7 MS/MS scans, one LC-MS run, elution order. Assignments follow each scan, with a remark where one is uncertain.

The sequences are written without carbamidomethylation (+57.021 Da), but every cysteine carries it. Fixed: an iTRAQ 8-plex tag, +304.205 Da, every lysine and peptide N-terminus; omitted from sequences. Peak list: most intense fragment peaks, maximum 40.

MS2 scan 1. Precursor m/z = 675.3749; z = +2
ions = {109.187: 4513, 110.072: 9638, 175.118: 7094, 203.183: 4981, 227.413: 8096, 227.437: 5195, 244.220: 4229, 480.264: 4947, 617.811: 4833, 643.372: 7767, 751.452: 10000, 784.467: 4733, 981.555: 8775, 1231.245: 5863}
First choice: unassigned

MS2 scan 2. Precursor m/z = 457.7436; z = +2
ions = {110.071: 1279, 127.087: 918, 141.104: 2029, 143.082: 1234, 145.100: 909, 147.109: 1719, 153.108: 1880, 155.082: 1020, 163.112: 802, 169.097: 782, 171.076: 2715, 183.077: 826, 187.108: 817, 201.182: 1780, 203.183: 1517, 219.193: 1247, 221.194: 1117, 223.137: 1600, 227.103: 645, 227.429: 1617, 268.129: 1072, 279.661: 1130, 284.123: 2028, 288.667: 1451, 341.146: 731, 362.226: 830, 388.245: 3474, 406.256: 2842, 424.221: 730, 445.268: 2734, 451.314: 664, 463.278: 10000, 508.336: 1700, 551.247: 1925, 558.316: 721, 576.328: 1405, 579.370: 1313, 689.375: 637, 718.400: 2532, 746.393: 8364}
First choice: unidentified

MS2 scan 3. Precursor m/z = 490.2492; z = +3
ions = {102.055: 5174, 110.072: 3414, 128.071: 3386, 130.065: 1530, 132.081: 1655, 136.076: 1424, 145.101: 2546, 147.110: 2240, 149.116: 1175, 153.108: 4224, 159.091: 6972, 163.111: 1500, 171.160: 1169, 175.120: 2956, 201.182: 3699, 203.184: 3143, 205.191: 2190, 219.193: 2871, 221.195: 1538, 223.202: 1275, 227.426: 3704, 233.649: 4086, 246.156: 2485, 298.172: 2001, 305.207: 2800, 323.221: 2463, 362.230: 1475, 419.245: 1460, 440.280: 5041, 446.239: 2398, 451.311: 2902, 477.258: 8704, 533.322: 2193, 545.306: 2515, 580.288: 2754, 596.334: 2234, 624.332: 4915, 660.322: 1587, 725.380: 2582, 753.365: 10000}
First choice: none found

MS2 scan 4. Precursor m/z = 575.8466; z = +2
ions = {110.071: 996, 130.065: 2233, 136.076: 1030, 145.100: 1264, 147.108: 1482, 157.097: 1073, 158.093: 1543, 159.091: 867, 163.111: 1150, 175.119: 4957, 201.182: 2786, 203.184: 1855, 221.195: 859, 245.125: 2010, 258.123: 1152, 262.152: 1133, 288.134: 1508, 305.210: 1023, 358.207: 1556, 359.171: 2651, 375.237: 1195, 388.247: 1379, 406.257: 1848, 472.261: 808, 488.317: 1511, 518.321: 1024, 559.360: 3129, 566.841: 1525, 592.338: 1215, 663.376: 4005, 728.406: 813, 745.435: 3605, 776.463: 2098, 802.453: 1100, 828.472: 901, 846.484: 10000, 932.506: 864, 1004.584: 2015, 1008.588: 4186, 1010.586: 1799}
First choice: TWALLSR
Conf.: very likely, 90%
Calculated mass: 1149.6813 Da; Error: -2.3 ppm
Fragment matches:
175.119	y1
663.376	b3
745.435	y6
559.360	y5
776.463	b4
245.125	y2-NH3
406.257	b1
358.207	y3-NH3
158.093	y1-NH3
566.841	parent-H2O++
488.317	y4
592.338	b2
375.237	y3
258.123	int WA
262.152	y2
159.091	imm W
728.406	y6-NH3

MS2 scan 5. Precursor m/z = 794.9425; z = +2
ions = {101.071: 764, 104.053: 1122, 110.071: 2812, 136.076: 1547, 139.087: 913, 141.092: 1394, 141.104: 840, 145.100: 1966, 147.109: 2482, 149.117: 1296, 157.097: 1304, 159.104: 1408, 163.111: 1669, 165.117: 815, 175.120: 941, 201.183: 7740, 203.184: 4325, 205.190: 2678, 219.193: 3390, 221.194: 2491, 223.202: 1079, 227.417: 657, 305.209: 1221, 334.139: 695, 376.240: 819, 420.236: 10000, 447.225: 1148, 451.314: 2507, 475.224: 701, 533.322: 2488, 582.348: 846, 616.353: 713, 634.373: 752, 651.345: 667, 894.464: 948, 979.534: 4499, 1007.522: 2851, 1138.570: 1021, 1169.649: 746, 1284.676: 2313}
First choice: not identified

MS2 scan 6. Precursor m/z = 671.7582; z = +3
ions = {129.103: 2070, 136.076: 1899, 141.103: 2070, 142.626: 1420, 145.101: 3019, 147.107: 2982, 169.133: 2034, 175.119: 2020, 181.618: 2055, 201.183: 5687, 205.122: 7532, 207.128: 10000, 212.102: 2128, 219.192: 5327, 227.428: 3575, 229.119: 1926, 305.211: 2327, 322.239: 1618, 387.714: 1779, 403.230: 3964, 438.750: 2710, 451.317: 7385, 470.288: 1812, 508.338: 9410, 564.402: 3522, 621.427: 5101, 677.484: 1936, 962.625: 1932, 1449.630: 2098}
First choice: no reliable match

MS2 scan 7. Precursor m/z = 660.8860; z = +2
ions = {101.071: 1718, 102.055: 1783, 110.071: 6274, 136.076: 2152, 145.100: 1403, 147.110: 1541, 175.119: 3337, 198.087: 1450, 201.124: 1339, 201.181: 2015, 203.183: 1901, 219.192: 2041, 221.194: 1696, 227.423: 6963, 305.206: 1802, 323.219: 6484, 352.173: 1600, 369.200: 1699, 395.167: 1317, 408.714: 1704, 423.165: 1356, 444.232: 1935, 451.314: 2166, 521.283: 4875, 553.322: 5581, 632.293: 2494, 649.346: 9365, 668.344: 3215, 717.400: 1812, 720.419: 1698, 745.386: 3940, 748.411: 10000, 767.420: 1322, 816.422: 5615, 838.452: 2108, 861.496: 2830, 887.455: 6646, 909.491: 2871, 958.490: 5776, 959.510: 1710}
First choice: no reliable match

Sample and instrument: Derived from Capra hircus. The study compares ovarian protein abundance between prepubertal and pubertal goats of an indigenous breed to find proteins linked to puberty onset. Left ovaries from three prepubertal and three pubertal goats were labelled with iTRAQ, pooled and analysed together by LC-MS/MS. Sample conditions: strain: Anhui white goat; material: ovary; itraq mix: prepubertal and pubertal ovaries. Digested with trypsin. Spectrometer: Q Exactive HF.